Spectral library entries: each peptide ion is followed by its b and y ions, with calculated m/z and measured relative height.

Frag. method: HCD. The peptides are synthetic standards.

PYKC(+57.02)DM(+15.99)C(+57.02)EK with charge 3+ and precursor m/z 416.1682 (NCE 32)
147.113	999	y1
261.123	220	b2
276.155	170	y2
332.642	170	b5^2
436.186	370	y3
493.691	410	y7^2
575.222	260	y8^2
583.221	150	y4
698.248	140	y5
858.279	619	y6

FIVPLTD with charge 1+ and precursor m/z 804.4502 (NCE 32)
235.092	280	y2
261.160	360	b2
348.177	70	y3
360.228	50	b3
445.229	999	y4
457.281	50	b4
544.298	70	y5

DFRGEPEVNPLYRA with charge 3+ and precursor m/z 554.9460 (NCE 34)
246.156	20	y2
263.103	10	b2
303.138	40	b5^2
310.182	420	y5^2
351.664	160	b6^2
367.203	40	y6^2
409.219	230	y3
416.185	100	b7^2
419.204	30	b3
465.719	50	b8^2
476.225	10	b4
522.303	180	y4
522.741	20	b9^2
605.268	370	b5
619.356	999	y5
702.321	20	b6
733.399	300	y6
831.363	639	b7
930.432	130	b8
1044.474	80	b9

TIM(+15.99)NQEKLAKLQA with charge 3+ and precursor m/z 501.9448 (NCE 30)
215.139	170	b2
218.114	110	y2
331.198	50	y3
362.174	20	b3
386.258	10	y7^2
459.293	50	y4
514.809	10	y9^2
530.330	80	y5
571.830	150	y10^2
643.414	70	y6
645.348	999	y11^2
701.890	110	y12^2
771.509	30	y7
900.551	20	y8

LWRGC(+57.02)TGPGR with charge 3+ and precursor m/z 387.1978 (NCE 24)
165.100	40	y3^2
175.119	20	y1
193.611	20	y4^2
232.140	20	y2
300.171	10	b2
329.193	170	y3
386.215	130	y4
387.689	30	b6^2
430.711	220	y8^2
487.262	70	y5
513.293	10	b4
523.751	999	y9^2
673.324	30	b5
704.314	20	y7
831.393	20	b7

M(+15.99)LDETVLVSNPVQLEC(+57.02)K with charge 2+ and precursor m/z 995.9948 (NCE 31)
147.113	90	y1
261.127	589	b2
307.143	250	y2
376.154	380	b3
436.186	210	y3
505.196	360	b4
549.270	320	y4
606.244	200	b5
677.329	350	y5
705.312	240	b6
818.396	140	b7
873.450	829	y7
917.465	90	b8
987.493	340	y8
1074.525	999	y9
1173.593	589	y10
1286.677	789	y11
1385.746	260	y12
1486.793	170	y13
1615.836	60	y14

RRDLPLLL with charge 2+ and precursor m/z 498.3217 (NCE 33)
132.102	150	y1
245.186	340	y2
271.164	170	b4^2
313.210	100	b2
319.690	280	b5^2
358.270	20	y3
376.232	999	b6^2
428.236	390	b3
432.774	989	b7^2
455.323	270	y4
541.320	180	b4
568.407	420	y5
638.373	40	b5
751.457	260	b6
864.541	50	b7

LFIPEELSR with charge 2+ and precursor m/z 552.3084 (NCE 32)
175.119	30	y1
261.160	569	b2
365.690	270	y6^2
374.244	20	b3
375.235	40	y3
422.232	50	y7^2
504.278	50	y4
633.320	50	y5
730.373	999	y6
843.457	160	y7
990.525	30	y8

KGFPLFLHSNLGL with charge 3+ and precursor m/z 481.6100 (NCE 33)
132.102	979	y1
186.124	60	b2
189.123	609	y2
302.207	20	y3
333.192	260	b3
402.244	10	b7^2
430.245	80	b4
470.774	270	b8^2
514.290	270	b9^2
543.329	90	b5
571.311	999	b10^2
627.853	100	b11^2
656.364	170	b12^2
690.397	60	b6
803.481	160	b7
940.540	40	b8

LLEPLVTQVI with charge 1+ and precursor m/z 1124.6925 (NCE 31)
227.175	521	b2
356.218	468	b3
453.271	361	b4
566.355	606	b5
665.423	999	b6
766.471	149	b7
769.482	776	y7
894.529	521	b8
993.598	191	b9

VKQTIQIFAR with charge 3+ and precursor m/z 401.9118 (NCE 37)
175.119	949	y1
228.171	130	b2
246.156	350	y2
356.229	140	b3
393.224	999	y3
457.277	210	b4
506.309	799	y4
570.361	70	b5
634.367	410	y5
698.420	30	b6
747.451	40	y6
848.499	50	y7
976.557	30	y8